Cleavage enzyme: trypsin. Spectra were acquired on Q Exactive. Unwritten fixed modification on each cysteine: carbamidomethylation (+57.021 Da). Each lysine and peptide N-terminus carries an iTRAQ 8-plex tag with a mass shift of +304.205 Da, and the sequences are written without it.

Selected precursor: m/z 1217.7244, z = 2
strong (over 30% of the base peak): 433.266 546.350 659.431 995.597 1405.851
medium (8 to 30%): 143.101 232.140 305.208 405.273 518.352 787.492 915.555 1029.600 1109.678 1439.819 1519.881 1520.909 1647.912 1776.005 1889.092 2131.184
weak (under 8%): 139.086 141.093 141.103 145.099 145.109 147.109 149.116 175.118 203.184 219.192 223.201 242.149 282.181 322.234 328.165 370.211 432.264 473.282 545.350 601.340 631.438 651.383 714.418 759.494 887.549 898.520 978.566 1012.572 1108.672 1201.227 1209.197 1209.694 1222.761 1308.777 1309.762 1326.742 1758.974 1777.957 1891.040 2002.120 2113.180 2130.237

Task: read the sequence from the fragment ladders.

From precursor m/z 1217.7244 and charge 2+, the neutral mass comes to 2433.434 Da.

y ladder, starting at 19.018 for water plus a proton, read from the C-terminus:
y1 175.118: +156.100 = R
y2 232.140: +57.022 = G
y4 473.282: +241.142 = possibly L/I + Q (order not shown)
y5 601.340: +128.058 = Q
y6 714.418: +113.078 = L/I
y(n) 995.597: +281.179 = residues not identified by this step
y(n) 1108.672: +113.075 = L/I
y(n) 1308.777: +200.105 = possibly L/I + S, or T + V (order not shown)
y(n) 1519.881: +211.104 = possibly N + P (order not shown)
y(n) 1776.005: +256.124 = tentatively Q + Q
y(n) 1889.092: +113.087 = L/I
Whole peptide (MH+) minus the last y ion: 545.35 = possibly L/I + Q, after taking off the terminal +304.21 (order not shown)

With a proton (1.007) as the starting point, the b ladder from the N-terminus reads:
b1 433.266: +432.259 = Q with the terminal +304.21
b2 546.350: +113.084 = L/I
b3 659.431: +113.081 = L/I
b4 787.492: +128.061 = Q
b5 915.555: +128.063 = Q
b6 1029.600: +114.045 = N

From b 1029.600, y 1308.777 and the neutral mass: 97.07 = P

That gives QLLQQNP[200.105]L[281.179]LQ[241.142]GR; these steps do not settle the rest. I and L are not distinguished.

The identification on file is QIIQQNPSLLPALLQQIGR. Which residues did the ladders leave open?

200.105 Da is SL, whose residues add up to 200.116.
281.179 Da is PAL, whose residues add up to 281.174.
241.142 Da is QI, whose residues add up to 241.143.
Calculated mass 2433.437 Da; observed 2433.434 Da.

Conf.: 0.99
Fragment matches: 175.12 is y(1); 232.14 is y(2); 473.28 is y(4); 601.34 is y(5); 714.42 is y(6); 995.60 is y(9); 1108.67 is y(10); 1308.78 is y(12); 1405.85 is y(13); 1519.88 is y(14); 1776.01 is y(16); 1889.09 is y(17); 433.27 is b(1); 546.35 is b(2); 659.43 is b(3); 787.49 is b(4); 915.56 is b(5); 1029.60 is b(6); 1326.74 is b(9); 978.57 is y(9)-NH3; 1758.97 is y(16)-NH3; 898.52 is b(5)-NH3; 1012.57 is b(6)-NH3; 1309.76 is b(9)-NH3; 405.27 is a(1); 518.35 is a(2); 631.44 is a(3); 1209.20 is prec-NH3 2+; 242.15 is int IQ; 282.18 is int LPA; 651.38 is int PALLQQ; 1109.68 is y(10) iso1